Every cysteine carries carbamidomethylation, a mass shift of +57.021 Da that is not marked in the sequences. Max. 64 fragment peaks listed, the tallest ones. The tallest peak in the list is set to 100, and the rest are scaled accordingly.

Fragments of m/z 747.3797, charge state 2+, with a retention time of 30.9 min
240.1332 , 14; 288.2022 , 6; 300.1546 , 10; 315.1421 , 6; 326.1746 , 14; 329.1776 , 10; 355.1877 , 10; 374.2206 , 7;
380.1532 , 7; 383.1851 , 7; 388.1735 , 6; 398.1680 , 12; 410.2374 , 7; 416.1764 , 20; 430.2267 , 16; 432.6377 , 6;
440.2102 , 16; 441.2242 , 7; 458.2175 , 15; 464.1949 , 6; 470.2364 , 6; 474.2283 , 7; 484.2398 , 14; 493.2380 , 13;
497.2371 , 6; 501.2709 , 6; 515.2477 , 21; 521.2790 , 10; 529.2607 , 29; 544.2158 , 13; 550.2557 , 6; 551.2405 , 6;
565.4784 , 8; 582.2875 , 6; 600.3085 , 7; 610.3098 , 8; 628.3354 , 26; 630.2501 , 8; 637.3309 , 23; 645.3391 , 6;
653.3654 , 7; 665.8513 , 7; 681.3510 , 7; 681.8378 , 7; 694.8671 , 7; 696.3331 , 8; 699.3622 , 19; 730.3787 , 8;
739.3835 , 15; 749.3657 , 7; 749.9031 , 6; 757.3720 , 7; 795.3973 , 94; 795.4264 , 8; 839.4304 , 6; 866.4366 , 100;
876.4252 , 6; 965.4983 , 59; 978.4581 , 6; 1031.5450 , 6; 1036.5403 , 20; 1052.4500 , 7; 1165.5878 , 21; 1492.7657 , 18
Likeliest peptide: LGSAEAVAGTGYELR, near certain, 99%
Molecular formula: C64H104N18O23
Precursor error: -4.9 ppm
Explained intensity: 57%
Backbone bonds with an ion: 7 of 14
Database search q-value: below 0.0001
Taxon: Caulobacter vibrioides
Precursor neutral mass: 1492.745 Da
Order not fixed by the main ion series: L1-A4, G9-T10, G11-E13, L14-R15
Annotation:
| m/z | ion |
|---|---|
| 866.4366 | y8 |
| 795.3973 | y7 |
| 965.4983 | y9 |
| 529.2607 | b6 |
| 628.3354 | b7 |
| 637.3309 | y5 |
| 1165.5878 | y11 |
| 1036.5403 | y10 |
| 699.3622 | b8 |
| 430.2267 | a5 |
| 440.2102 | b5-18 |
| 458.2175 | b5 |
| 240.1332 | b3-18 |
| 300.1546 | internal-EAV |
| 329.1776 | b4 |
| 610.3098 | b7-18 |
| 681.8378 | y14-18^2+ |
| 681.3510 | b8-18 |
| 839.4304 | b10-18 |
| 288.2022 | y2 |

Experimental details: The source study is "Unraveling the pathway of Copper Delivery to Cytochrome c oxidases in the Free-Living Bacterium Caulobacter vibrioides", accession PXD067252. Origin (species): Caulobacter vibrioides NA1000. Experimental condition: strain: NA1000; material: whole cells. Digest: trypsin. The instrument was timsTOF Pro.